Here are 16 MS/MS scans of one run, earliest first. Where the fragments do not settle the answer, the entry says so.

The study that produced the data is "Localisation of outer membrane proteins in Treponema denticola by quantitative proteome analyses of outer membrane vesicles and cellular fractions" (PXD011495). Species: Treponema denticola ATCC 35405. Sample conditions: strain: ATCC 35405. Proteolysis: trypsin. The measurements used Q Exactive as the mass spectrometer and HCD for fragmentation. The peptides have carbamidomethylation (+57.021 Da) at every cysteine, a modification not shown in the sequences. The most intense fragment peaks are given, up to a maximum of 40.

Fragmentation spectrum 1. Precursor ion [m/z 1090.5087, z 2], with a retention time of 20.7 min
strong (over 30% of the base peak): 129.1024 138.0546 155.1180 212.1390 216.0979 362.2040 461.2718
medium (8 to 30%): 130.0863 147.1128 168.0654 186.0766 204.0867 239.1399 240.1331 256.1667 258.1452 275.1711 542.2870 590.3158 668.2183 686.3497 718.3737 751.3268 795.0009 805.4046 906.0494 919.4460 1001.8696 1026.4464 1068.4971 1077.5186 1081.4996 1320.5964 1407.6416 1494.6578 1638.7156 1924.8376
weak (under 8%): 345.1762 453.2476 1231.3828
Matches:
#1 (+26)-TKGGTAGSSSGGESANSGAEVSQK	fairly high, 85%
Fragment annotation: 129.1024: y1-H2O, 130.0863: y1-NH3, 147.1128: y1, 216.0979: int(SQ), 239.1399: b2-NH3, 256.1667: b2, 258.1452: y2-NH3, 275.1711: y2, 345.1762: y3-NH3, 362.2040: y3, 453.2476: b5-H2O, 461.2718: y4, 542.2870: b6, 590.3158: y5, 686.3497: b8, 718.3737: y7, 751.3268: b18-H2O 2+, 805.4046: y8, 919.4460: y9, 1077.5186: y11, 1081.4996: precursor-H2O 2+, 1320.5964: y14, 1407.6416: y15, 1494.6578: y16, 1638.7156: y18, 1924.8376: y22

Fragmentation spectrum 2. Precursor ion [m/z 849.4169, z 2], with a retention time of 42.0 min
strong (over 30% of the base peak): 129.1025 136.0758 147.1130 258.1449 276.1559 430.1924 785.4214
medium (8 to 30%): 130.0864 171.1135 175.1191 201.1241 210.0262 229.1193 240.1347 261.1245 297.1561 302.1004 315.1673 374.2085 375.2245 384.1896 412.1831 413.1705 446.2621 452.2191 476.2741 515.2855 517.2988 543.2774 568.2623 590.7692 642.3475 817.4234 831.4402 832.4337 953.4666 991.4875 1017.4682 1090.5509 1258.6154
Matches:
#1 KGEDIVNM(ox)NYAAVEK as its M+1 isotope	high, 99%
Fragment annotation: 129.1025: y1-H2O, 130.0864: y1-NH3, 136.0758: imm(Y), 147.1130: y1, 171.1135: int(AV), 201.1241: int(DI-CO), 229.1193: int(DI), 258.1449: y2-H2O, 276.1559: y2, 297.1561: b3-H2O, 302.1004: int(GED), 315.1673: b3, 375.2245: y3, 412.1831: b4-H2O, 413.1705: b4-NH3, 430.1924: b4, 446.2621: y4, 452.2191: b8 2+, 515.2855: a5, 517.2988: y5, 543.2774: b5, 590.7692: b10 2+, 642.3475: b6, 953.4666: b9-CH4SO, 991.4875: y9-CH4SO, 1017.4682: b9, 1090.5509: y10-CH4SO, 1258.6154: b12-CH4SO

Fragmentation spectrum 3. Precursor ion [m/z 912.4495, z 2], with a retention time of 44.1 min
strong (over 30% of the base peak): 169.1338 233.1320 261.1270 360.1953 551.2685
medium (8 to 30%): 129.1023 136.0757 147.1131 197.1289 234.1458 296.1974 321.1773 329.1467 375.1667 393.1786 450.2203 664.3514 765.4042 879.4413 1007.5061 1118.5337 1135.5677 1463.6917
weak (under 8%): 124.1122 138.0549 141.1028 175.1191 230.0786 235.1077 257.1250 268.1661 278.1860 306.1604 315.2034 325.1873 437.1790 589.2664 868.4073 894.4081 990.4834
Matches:
#1 M(ox)IVNDVQQNTITESSK as its M+1 isotope	high, 99%
Fragment annotation: 129.1023: y1-H2O, 147.1131: y1, 197.1289: b2-CH4SO, 230.0786: int(ND), 233.1320: a2, 234.1458: y2, 257.1250: int(QQ), 261.1270: b2, 296.1974: b3-CH4SO, 321.1773: y3, 329.1467: int(VND), 360.1953: b3, 450.2203: y4, 551.2685: y5, 589.2664: b5, 664.3514: y6, 765.4042: y7, 879.4413: y8, 990.4834: y9-NH3, 1007.5061: y9, 1118.5337: y10-NH3, 1135.5677: y10, 1463.6917: y13

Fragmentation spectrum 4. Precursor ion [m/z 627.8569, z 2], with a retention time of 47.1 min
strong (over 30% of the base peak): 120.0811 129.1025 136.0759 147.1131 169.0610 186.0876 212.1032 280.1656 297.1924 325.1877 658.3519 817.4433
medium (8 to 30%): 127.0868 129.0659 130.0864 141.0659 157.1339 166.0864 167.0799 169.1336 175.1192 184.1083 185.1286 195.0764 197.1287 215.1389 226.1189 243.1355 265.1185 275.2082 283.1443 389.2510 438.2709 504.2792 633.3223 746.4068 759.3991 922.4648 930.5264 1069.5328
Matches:
#1 (+26)-QGIIALEDNKK	fairly high, 85%
Fragment annotation: 127.0868: a1, 129.1025: y1-H2O, 130.0864: y1-NH3, 147.1131: y1, 157.1339: int(IA-CO), 184.1083: a2, 185.1286: int(IA), 195.0764: b2-NH3, 212.1032: b2, 215.1389: int(LE-CO), 243.1355: int(LE), 275.2082: y2, 297.1924: a3, 325.1877: b3, 389.2510: y3, 438.2709: b4, 504.2792: y4, 633.3223: y5, 746.4068: y6, 817.4433: y7, 930.5264: y8

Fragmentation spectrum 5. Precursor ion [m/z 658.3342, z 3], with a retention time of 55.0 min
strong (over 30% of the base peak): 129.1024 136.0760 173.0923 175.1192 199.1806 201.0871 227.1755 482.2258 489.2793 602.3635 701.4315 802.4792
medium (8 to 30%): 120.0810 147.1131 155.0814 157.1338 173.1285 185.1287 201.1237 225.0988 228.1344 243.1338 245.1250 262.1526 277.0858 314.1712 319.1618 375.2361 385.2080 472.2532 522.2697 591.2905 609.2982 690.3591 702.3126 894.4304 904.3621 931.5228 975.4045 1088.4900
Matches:
#1 AEIAHSVGEM(ox)ETVINLSR as its M+1 isotope	high, 99%
Fragment annotation: 157.1338: int(IA-CO), 173.0923: a2, 173.1285: int(TV-CO), 175.1192: y1, 185.1287: int(IA), 201.0871: b2, 201.1237: int(TV), 225.0988: int(HS), 228.1344: int(IN), 243.1338: int(EI), 245.1250: y2-NH3, 262.1526: y2, 277.0858: int(EM(ox)), 314.1712: b3, 375.2361: y3, 385.2080: b4, 472.2532: y4-NH3, 489.2793: y4, 522.2697: b5, 591.2905: b6-H2O, 602.3635: y5, 609.2982: b6, 690.3591: b7-H2O, 701.4315: y6, 802.4792: y7, 894.4304: b9, 931.5228: y8

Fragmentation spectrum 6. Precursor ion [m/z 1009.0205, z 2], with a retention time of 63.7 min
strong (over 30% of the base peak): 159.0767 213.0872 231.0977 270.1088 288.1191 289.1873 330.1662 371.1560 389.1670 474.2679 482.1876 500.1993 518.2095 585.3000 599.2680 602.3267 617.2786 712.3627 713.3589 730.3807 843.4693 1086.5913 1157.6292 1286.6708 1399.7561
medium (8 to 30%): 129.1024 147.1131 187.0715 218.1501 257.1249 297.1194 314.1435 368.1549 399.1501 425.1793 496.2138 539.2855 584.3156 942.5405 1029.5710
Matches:
#1 TGETEVLEAGSVLQQGQAAK as its M+1 isotope	high, 99%
Fragment annotation: 129.1024: y1-H2O, 147.1131: y1, 159.0767: b2, 187.0715: int(GE), 213.0872: int(ET-H2O), 218.1501: y2, 231.0977: int(ET), 257.1249: int(QQ), 270.1088: b3-H2O, 288.1191: b3, 289.1873: y3, 314.1435: int(QQG), 330.1662: int(TEV), 371.1560: b4-H2O, 389.1670: b4, 474.2679: y5, 500.1993: b5-H2O, 518.2095: b5, 585.3000: y6-NH3, 599.2680: b6-H2O, 602.3267: y6, 617.2786: b6, 713.3589: y7-NH3, 730.3807: y7, 843.4693: y8, 942.5405: y9, 1029.5710: y10, 1086.5913: y11, 1157.6292: y12, 1399.7561: y14

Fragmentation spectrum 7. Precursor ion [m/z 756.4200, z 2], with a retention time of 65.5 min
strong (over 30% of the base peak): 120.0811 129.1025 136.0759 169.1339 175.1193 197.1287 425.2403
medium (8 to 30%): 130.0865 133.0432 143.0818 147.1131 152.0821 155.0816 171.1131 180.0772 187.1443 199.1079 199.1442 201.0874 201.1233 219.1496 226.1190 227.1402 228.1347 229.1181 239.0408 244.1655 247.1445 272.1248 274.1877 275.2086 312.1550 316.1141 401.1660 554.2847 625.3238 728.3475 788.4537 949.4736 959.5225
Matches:
#1 (+26)-LGLDEAVAVDDIKK	fairly high, 85%
Fragment annotation: 129.1025: y1-H2O, 130.0865: y1-NH3, 147.1131: y1, 169.1339: a2, 197.1287: b2, 275.2086: y2, 316.1141: int(DEA), 401.1660: int(AVDD), 425.2403: b4, 554.2847: b5, 625.3238: b6, 788.4537: y7

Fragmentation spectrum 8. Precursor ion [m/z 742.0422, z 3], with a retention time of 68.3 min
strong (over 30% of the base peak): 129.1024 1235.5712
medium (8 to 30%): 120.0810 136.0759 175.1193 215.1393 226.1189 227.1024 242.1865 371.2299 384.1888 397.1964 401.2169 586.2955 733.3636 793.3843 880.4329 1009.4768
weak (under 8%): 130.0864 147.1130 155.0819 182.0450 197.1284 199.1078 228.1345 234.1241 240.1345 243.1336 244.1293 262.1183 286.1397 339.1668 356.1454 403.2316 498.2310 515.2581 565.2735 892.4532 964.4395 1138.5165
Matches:
#1 LKELNFDKPEEFFANPER as its M+1 isotope	high, 98%
Fragment annotation: 120.0810: imm(F), 175.1193: y1, 242.1865: b2, 356.1454: int(PEE), 371.2299: b3, 384.1888: y3-NH3, 401.2169: y3, 498.2310: y4-NH3, 515.2581: y4, 586.2955: y5, 733.3636: y6, 880.4329: y7, 1009.4768: y8, 1138.5165: y9, 1235.5712: y10

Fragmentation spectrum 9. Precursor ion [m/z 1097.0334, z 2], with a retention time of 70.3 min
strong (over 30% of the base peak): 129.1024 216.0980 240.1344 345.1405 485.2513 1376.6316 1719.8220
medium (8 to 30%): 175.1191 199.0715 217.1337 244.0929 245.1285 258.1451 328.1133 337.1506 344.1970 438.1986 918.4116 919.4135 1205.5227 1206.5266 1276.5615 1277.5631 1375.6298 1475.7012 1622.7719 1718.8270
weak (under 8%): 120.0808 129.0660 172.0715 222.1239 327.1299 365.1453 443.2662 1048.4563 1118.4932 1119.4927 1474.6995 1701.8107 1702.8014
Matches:
#1 TNEKPFVVASAEFNGDFYR as its M+2 isotope	high, 99%
Fragment annotation: 120.0808: imm(F), 175.1191: y1, 199.0715: b2-NH3, 216.0980: b2, 240.1344: int(VAS-H2O), 258.1451: int(VAS), 327.1299: b3-H2O, 328.1133: b3-NH3, 344.1970: int(PFV), 345.1405: b3, 443.2662: int(PFVV), 485.2513: y3, 918.4116: y7, 919.4135: y7 iso1, 1118.4932: y9, 1119.4927: y9 iso1, 1205.5227: y10, 1206.5266: y10 iso1, 1276.5615: y11, 1277.5631: y11 iso1, 1375.6298: y12, 1376.6316: y12 iso1, 1474.6995: y13, 1475.7012: y13 iso1, 1718.8270: y15, 1719.8220: y15 iso1

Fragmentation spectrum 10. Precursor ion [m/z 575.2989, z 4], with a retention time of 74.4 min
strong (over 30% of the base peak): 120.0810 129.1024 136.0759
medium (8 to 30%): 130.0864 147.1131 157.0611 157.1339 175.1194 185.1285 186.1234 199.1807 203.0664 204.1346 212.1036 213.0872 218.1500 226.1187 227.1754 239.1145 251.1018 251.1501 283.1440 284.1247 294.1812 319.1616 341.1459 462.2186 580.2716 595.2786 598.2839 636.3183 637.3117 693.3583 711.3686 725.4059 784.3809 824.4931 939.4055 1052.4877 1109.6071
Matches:
#1 EGKPDAIIALTHIDSFQE(me)DGK	low, 40%
Fragment annotation: 120.0810: imm(F), 129.1024: y1-H2O, 130.0864: y1-NH3, 147.1131: y1, 186.1234: y2-H2O, 204.1346: y2, 284.1247: int(PDA), 319.1616: y3, 462.2186: y4, 580.2716: b6-H2O, 595.2786: y10 2+, 598.2839: b6, 693.3583: b7-H2O, 711.3686: b7, 939.4055: y8, 1052.4877: y9

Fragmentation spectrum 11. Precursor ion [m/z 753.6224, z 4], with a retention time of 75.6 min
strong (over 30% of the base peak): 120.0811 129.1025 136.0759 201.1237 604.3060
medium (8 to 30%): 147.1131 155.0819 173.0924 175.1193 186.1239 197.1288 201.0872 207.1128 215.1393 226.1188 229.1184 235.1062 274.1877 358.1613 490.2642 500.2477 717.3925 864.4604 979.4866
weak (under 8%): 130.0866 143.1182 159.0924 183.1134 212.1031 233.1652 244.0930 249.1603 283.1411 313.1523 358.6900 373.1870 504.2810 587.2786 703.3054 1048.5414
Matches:
#1 AEGKNPFQLDSKEPGASFQDFINSEVR as its M+1 isotope	fairly high, 90%
Fragment annotation: 120.0811: imm(F), 155.0819: int(PG), 173.0924: a2, 175.1193: y1, 186.1239: int(GK), 201.0872: b2, 201.1237: int(LD-CO), 207.1128: int(SF-CO), 212.1031: int(NP), 226.1188: int(PGA), 229.1184: int(LD), 235.1062: int(SF), 244.0930: int(QD), 274.1877: y2, 313.1523: int(PGAS), 373.1870: int(PFQ), 490.2642: y4, 500.2477: b5, 587.2786: y5-NH3, 604.3060: y5, 717.3925: y6, 864.4604: y7, 979.4866: y8

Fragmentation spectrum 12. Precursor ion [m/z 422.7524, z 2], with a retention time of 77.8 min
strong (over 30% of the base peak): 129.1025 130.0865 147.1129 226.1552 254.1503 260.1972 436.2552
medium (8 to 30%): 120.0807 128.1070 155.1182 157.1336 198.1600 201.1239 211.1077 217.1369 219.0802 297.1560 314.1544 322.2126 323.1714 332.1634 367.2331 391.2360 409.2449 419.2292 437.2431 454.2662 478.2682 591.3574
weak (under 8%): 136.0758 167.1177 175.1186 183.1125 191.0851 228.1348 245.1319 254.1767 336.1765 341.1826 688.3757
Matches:
#1 (+26)-INLSMLK	fairly high, 90%
Fragment annotation: 129.1025: y1-H2O, 130.0865: y1-NH3, 147.1129: y1, 183.1125: int(LS-H2O), 191.0851: int(SM-CO), 201.1239: int(LS), 217.1369: int(ML-CO), 219.0802: int(SM), 226.1552: a2, 228.1348: int(NL), 245.1319: int(ML), 254.1503: b2, 260.1972: y2, 314.1544: int(LSM-H2O), 332.1634: int(LSM), 367.2331: b3, 391.2360: y3, 436.2552: b4-H2O, 437.2431: b4-NH3, 454.2662: b4, 478.2682: y4, 591.3574: y5, 688.3757: y6-NH3

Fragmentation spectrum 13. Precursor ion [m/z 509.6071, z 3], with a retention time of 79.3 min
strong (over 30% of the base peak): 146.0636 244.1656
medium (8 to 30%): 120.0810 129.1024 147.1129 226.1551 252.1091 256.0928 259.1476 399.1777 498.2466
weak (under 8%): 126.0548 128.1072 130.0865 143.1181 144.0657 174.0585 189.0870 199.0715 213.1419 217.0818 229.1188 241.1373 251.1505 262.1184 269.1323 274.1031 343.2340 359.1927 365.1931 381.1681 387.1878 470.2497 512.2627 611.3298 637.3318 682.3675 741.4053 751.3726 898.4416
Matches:
#1 (+26)-M(ox)IDTGILHNFVPK	low, 40%
Fragment annotation: 120.0810: imm(F), 129.1024: y1-H2O, 130.0865: y1-NH3, 146.0636: a1, 147.1129: y1, 174.0585: b1, 189.0870: int(DT-CO), 199.0715: int(DT-H2O), 217.0818: int(DT), 226.1551: y2-H2O, 229.1188: int(ID), 244.1656: y2, 251.1505: int(LH), 252.1091: int(HN), 256.0928: int(DTG-H2O), 259.1476: a2, 262.1184: int(NF), 269.1323: b2-H2O, 274.1031: int(DTG), 343.2340: y3, 365.1931: int(LHN), 387.1878: int(IDTG), 399.1777: int(HNF), 498.2466: int(HNFV), 512.2627: int(LHNF), 741.4053: y6

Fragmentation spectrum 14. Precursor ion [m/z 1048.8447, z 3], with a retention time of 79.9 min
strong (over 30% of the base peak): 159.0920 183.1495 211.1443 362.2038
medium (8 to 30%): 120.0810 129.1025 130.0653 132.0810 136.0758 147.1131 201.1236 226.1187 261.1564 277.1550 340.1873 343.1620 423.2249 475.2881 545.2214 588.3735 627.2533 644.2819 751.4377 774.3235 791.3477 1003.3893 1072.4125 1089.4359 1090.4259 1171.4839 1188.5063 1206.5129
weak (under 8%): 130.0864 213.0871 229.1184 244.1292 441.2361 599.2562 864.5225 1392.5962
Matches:
#1 QYNTHFNDSVWPLETENGFLYLLTNK as its M+1 isotope	fairly high, 85%
Fragment annotation: 120.0810: imm(F), 129.1025: y1-H2O, 130.0864: y1-NH3, 136.0758: imm(Y), 147.1131: y1, 159.0920: imm(W), 183.1495: int(PL-CO), 211.1443: int(PL), 244.1292: y2-NH3, 261.1564: y2, 277.1550: int(LY), 340.1873: int(PLE), 362.2038: y3, 441.2361: int(PLET), 475.2881: y4, 545.2214: b9-H2O 2+, 588.3735: y5, 627.2533: b5-NH3, 644.2819: b5, 751.4377: y6, 774.3235: b6-NH3, 791.3477: b6, 864.5225: y7, 1003.3893: b8-NH3, 1089.4359: b9-H2O, 1090.4259: b9-NH3, 1188.5063: b10-H2O, 1206.5129: b10, 1392.5962: b11

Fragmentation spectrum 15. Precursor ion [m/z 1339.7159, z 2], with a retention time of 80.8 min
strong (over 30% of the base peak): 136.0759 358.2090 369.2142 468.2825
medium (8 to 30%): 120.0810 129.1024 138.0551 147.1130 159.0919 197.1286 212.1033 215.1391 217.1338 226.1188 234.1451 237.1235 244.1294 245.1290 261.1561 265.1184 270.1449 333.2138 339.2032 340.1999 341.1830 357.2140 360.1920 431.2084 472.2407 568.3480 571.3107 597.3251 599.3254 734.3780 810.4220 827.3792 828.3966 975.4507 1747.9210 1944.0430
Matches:
#1 DKIDVYPVPTGYWSLLFNPIPNK as its M+2 isotope	low, 50%
#2 DKIDVYPVPTGYWSLLFN(deam)PIPNK as its M+1 isotope	very low, 35%
Fragment annotation for the leading candidate: 120.0810: imm(F), 129.1024: y1-H2O, 136.0759: imm(Y), 147.1130: y1, 159.0919: imm(W), 197.1286: int(PV), 212.1033: int(NP), 226.1188: b2-H2O, 244.1294: b2, 261.1561: y2, 339.2032: b3-H2O, 340.1999: y3-H2O, 341.1830: y3-NH3, 357.2140: b3, 358.2090: y3, 360.1920: int(VYP), 472.2407: b4, 568.3480: y5, 571.3107: b5, 734.3780: b6

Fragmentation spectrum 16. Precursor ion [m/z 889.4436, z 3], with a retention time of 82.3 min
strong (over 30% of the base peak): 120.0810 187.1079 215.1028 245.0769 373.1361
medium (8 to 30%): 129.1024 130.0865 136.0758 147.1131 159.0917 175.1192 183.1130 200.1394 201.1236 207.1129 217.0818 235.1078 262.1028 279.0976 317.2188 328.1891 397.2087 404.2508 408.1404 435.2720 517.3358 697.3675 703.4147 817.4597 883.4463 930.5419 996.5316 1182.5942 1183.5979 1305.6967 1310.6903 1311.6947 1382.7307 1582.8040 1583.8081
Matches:
#1 DVLSFYDELSNAKGEIWFDFIR as its M+2 isotope	fairly high, 90%
Fragment annotation: 120.0810: imm(F), 136.0758: imm(Y), 159.0917: imm(W), 175.1192: y1, 183.1130: int(LS-H2O), 187.1079: a2, 200.1394: int(AK), 201.1236: int(LS), 207.1129: int(SF-CO), 215.1028: b2, 217.0818: int(DE-CO), 235.1078: int(SF), 245.0769: int(DE), 279.0976: int(YD), 328.1891: b3, 397.2087: b4-H2O, 408.1404: int(YDE), 435.2720: y3, 697.3675: y5, 883.4463: y6, 996.5316: y7, 1182.5942: y9, 1183.5979: y9 iso1, 1310.6903: y10, 1311.6947: y10 iso1, 1582.8040: y13, 1583.8081: y13 iso1